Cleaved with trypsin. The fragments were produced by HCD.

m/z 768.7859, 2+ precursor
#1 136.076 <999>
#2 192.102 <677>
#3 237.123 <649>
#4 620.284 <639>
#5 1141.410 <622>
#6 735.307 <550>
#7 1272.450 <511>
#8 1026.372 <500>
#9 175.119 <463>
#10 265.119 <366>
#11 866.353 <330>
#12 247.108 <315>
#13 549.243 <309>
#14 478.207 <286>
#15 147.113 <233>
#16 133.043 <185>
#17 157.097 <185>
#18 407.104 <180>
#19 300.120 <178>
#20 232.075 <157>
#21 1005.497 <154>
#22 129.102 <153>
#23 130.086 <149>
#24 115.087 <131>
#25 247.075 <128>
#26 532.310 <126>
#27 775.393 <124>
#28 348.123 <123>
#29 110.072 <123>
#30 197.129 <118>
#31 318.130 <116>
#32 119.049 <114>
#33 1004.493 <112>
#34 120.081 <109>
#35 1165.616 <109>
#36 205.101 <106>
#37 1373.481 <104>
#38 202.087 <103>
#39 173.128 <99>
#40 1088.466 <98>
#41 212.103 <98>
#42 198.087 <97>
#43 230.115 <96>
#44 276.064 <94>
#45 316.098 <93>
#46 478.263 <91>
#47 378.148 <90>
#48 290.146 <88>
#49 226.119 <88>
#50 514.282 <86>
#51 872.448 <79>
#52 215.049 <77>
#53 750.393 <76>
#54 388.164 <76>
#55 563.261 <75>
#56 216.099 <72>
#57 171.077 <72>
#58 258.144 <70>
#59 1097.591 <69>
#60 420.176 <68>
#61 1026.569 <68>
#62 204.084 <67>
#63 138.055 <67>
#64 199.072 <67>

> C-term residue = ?
R, arginine.

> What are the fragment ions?
- immonium C(cam), 133.043
- immonium Y, 136.076
- y1, 175.119
- a2, 237.123
- internal-MD, 247.075
- b2-H2O, 247.108
- b2, 265.119
- internal-DC(cam), 276.064
- y2, 290.146
- internal-TMD, 348.123
- b3-H2O, 378.148
- internal-MDC(cam), 407.104
- y4, 478.207
- y5, 549.243
- y6, 620.284
- y7, 735.307
- y8, 866.353
- y9, 1026.372
- y10, 1141.410
- y11, 1272.450
- y12, 1373.481

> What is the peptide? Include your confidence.
1) YTMDC(cam)MDAAGMDR (prob. 99%)

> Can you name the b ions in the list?
b2.